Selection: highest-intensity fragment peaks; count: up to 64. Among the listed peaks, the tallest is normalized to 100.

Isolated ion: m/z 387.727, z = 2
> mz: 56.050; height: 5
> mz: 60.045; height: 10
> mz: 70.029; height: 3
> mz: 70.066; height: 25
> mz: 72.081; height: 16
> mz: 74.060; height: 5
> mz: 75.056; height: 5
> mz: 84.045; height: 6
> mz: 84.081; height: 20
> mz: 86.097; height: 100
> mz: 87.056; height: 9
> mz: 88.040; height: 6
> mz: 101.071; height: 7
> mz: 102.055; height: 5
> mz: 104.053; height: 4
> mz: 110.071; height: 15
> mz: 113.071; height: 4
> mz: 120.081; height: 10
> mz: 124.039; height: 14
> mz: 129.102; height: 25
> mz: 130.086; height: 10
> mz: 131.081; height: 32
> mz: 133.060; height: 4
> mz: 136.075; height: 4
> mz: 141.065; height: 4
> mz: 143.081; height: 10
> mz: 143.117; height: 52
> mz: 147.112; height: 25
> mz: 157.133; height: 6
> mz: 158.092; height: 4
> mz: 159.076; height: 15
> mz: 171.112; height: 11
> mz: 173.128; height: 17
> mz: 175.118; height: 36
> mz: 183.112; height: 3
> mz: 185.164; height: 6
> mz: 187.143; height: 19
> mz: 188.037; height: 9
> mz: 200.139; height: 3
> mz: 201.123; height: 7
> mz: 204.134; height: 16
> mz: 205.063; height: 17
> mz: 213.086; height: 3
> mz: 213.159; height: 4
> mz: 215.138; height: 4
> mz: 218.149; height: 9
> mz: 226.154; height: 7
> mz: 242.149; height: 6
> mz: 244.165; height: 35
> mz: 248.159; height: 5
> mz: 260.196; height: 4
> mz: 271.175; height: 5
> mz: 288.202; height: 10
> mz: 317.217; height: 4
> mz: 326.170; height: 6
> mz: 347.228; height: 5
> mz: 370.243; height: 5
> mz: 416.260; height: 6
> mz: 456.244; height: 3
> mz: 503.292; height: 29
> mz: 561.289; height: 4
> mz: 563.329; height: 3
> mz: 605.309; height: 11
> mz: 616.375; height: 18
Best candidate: SALSQIR
Match confidence: strong, 95%
Close rivals: none close
Mods: none | Matched intensity: 40% | Bonds covered: 5 of 6 | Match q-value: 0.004 | Source protein: Ragulator complex protein LAMTOR1 (Lamtor1, Q9CQ22) | Protein positions: 141-147 | Order not fixed by the main ion series: S1-A2
Assigned peaks: 60.045 [a1]; 84.045 [imm. Q-NH3]; 86.097 [imm. L/I]; 101.071 [imm. Q]; 131.081 [a2]; 141.065 [b2-H2O]; 158.092 [y1-NH3]; 159.076 [b2]; 175.118 [y1]; 244.165 [a3]; 271.175 [y2-NH3]; 288.202 [y2]; 416.260 [y3]; 503.292 [y4]; 616.375 [y5]

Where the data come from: Sample organism: Mus musculus. Conditions of this sample: material: whole brain; genotype: wild type (Grb2 fl/fl control). Digestion enzyme: trypsin. Acquisition details: instrument Q Exactive Plus, fragmentation HCD.